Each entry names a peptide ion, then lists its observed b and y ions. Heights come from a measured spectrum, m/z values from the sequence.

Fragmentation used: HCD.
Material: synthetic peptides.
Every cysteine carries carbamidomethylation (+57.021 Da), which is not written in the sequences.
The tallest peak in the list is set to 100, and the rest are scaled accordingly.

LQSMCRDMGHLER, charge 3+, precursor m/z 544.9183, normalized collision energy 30
(175.1190 6) (y1);
(242.1499 8) (b2);
(277.6559 3) (y4²⁺);
(306.1666 1) (y5²⁺);
(329.1819 1) (b3);
(371.6869 1) (y6²⁺);
(417.2456 2) (y3);
(554.3045 1) (y4);
(587.2662 3) (y9²⁺);
(608.7546 1) (b10²⁺);
(611.3260 3) (y5);
(652.7864 7) (y10²⁺);
(696.3025 100) (y11²⁺);
(742.3665 3) (y6);
(760.3318 27) (y12²⁺);
(891.3812 1) (b7)

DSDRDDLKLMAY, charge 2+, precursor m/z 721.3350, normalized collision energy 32
(182.0812 24) (y1);
(203.0663 2) (b2);
(253.1183 34) (y2);
(352.6277 1) (b6²⁺);
(384.1588 10) (y3);
(473.2173 12) (b8²⁺);
(474.1943 6) (b4);
(497.2428 2) (y4);
(529.7593 73) (b9²⁺);
(562.7921 4) (y9²⁺);
(589.2213 15) (b5);
(595.2795 29) (b10²⁺);
(625.3378 4) (y5);
(630.7981 12) (b11²⁺);
(663.8215 5) (y11²⁺);
(704.2482 92) (b6);
(738.4219 4) (y6);
(817.3323 100) (b7);
(945.4272 82) (b8);
(1058.5112 23) (b9);
(1189.5518 7) (b10);
(1260.5889 1) (b11)

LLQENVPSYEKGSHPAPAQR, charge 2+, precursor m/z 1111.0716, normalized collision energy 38
(175.1190 13) (y1);
(227.1754 15) (b2);
(355.2340 21) (b3);
(471.2674 42) (y4);
(484.2766 6) (b4);
(542.3045 6) (y5);
(598.3195 6) (b5);
(639.3573 100) (y6);
(697.3879 15) (b6);
(762.8813 22) (y14²⁺);
(776.4162 23) (y7);
(812.4155 4) (y15²⁺);
(863.4482 13) (y8);
(920.4697 35) (y9);
(1048.5647 26) (y10);
(1177.6073 12) (y11);
(1524.7554 74) (y14)

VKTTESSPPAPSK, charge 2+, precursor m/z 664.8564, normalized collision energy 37
(147.1128 11) (y1);
(228.1707 28) (b2);
(234.1448 12) (y2);
(329.2183 8) (b3);
(331.1976 62) (y3);
(367.1900 1) (b7²⁺);
(402.2347 6) (y4);
(430.2660 1) (b4);
(450.2271 5) (y9²⁺);
(499.2875 13) (y5);
(559.3086 2) (b5);
(596.3402 100) (y6);
(615.3223 10) (y12²⁺);
(683.3723 13) (y7);
(733.3727 4) (b7);
(770.4043 19) (y8);
(830.4254 1) (b8);
(899.4469 15) (y9);
(998.5153 5) (b10);
(1000.4946 22) (y10);
(1101.5422 42) (y11)

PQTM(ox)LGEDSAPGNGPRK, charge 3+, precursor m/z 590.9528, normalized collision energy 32
(147.1128 2) (y1);
(226.1186 11) (b2);
(229.1477 1) (y4²⁺);
(286.1692 1) (y5²⁺);
(303.2139 1) (y2);
(314.6799 2) (y6²⁺);
(327.1663 5) (b3);
(363.2063 87) (y7²⁺);
(398.7249 5) (y8²⁺);
(400.2667 2) (y3);
(442.2408 3) (y9²⁺);
(457.2881 7) (y4);
(474.2017 14) (b4);
(499.7543 2) (y10²⁺);
(564.2756 2) (y11²⁺);
(571.3311 7) (y5);
(587.2858 17) (b5);
(592.7864 3) (y12²⁺);
(628.3525 20) (y6);
(644.3073 5) (b6);
(649.3284 3) (y13²⁺);
(722.8461 1) (y14²⁺);
(725.4053 100) (y7);
(773.3498 14) (b7);
(773.3699 14) (y15²⁺);
(796.4424 6) (y8);
(837.3992 2) (y16²⁺);
(883.4744 5) (y9);
(888.3768 9) (b8);
(975.4088 5) (b9);
(998.5014 4) (y10);
(1046.4459 3) (b10);
(1127.5439 1) (y11);
(1184.5654 2) (y12);
(1297.6495 1) (y13)

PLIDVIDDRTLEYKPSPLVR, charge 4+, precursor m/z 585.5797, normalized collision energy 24
(175.1190 4) (y1);
(211.1441 36) (b2);
(242.6657 2) (y4²⁺);
(324.2282 7) (b3);
(334.7081 24) (y6²⁺);
(398.7556 1) (y7²⁺);
(439.2551 7) (b4);
(480.2873 12) (y8²⁺);
(484.3242 8) (y4);
(486.9524 4) (y12³⁺);
(519.2849 2) (b9²⁺);
(525.2947 45) (y13³⁺);
(538.3235 6) (b5);
(569.8088 2) (b10²⁺);
(571.3562 3) (y5);
(590.3209 5) (b15³⁺);
(601.3317 8) (y15³⁺);
(619.3315 3) (b16³⁺);
(626.3508 2) (b11²⁺);
(634.3546 17) (y16³⁺);
(668.4090 38) (y6);
(672.6968 31) (y17³⁺);
(690.8721 21) (b12²⁺);
(710.3915 100) (y18³⁺);
(748.0862 23) (y19³⁺);
(766.4345 9) (b7);
(772.4037 9) (b13²⁺);
(836.4512 5) (b14²⁺)

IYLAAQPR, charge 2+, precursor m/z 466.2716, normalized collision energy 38
(175.1190 94) (y1);
(272.1717 14) (y2);
(277.1547 27) (b2);
(328.1979 10) (y6²⁺);
(471.2674 28) (y4);
(542.3045 61) (y5);
(655.3886 100) (y6);
(818.4519 25) (y7)

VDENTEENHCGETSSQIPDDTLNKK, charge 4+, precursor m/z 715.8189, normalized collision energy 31
(147.1128 2) (y1);
(215.1026 21) (b2);
(275.2078 2) (y2);
(344.1452 4) (b3);
(359.7083 2) (y6²⁺);
(389.2507 5) (y3);
(458.1881 2) (b4);
(465.7482 44) (y8²⁺);
(502.3347 3) (y4);
(522.2902 4) (y9²⁺);
(559.2358 2) (b5);
(603.3824 6) (y5);
(629.8355 1) (y11²⁺);
(707.7624 3) (b12²⁺);
(718.4094 7) (y6);
(723.8754 1) (y13²⁺);
(758.2863 3) (b13²⁺);
(801.8022 2) (b14²⁺);
(833.4363 8) (y7);
(845.3183 2) (b15²⁺);
(896.9227 1) (y16²⁺);
(909.3476 2) (b16²⁺);
(921.0667 2) (y24³⁺);
(930.4891 100) (y8);
(1022.4736 2) (y18²⁺);
(1043.5731 7) (y9);
(1086.9950 2) (y19²⁺);
(1151.5162 1) (y20²⁺);
(1202.0400 2) (y21²⁺);
(1258.6637 1) (y11);
(1414.5176 1) (b12)